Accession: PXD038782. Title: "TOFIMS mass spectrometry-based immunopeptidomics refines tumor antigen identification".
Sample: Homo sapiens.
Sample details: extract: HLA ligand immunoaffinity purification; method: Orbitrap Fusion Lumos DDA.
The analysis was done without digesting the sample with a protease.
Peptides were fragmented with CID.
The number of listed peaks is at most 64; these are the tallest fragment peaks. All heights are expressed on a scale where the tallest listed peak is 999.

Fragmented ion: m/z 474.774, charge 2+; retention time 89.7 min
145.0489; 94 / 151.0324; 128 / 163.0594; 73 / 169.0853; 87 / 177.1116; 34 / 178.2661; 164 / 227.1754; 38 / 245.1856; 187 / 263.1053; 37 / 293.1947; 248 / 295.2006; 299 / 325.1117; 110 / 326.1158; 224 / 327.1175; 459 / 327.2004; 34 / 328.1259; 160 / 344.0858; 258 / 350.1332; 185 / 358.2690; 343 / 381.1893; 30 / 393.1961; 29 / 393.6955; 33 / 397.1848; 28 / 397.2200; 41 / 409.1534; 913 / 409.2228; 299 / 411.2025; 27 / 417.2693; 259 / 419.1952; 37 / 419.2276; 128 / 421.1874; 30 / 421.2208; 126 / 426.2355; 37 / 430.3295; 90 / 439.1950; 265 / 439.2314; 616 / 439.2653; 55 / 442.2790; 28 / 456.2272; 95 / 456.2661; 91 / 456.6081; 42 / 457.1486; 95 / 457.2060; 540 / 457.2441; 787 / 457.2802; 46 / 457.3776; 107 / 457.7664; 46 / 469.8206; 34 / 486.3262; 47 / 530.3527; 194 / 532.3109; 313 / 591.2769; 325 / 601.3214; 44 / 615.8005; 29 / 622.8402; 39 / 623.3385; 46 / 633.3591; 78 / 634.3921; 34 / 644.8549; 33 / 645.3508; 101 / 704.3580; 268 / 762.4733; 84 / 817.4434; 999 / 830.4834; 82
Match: DAYLQILI, probability 0.90; or IDSFQIIL, probability 0.05
Modified residues: none | Molecular formula: C45H73N9O13 | Theoretical neutral mass: 947.5328 Da | Share of listed intensity explained: 23% | From protein: Oxysterol-binding protein-related protein 9 (OSBPL9, Q96SU4) | Protein's organism: Homo sapiens | Measured neutral mass: 947.533 Da
Fragment annotation (top candidate): {"y2": 245.1856, "y3": 358.2690, "y4": 486.3262, "y6": 762.4733, "b3": 350.1332, "b5": 591.2769, "b6": 704.3580, "b7": 817.4434, "y2-H2O": 227.1754}
Likely also present: AYAIITALL (2+, m/z 474.79): y4 417.2693, b4 419.2276, y5 530.3527, b5 532.3109, b6 633.3591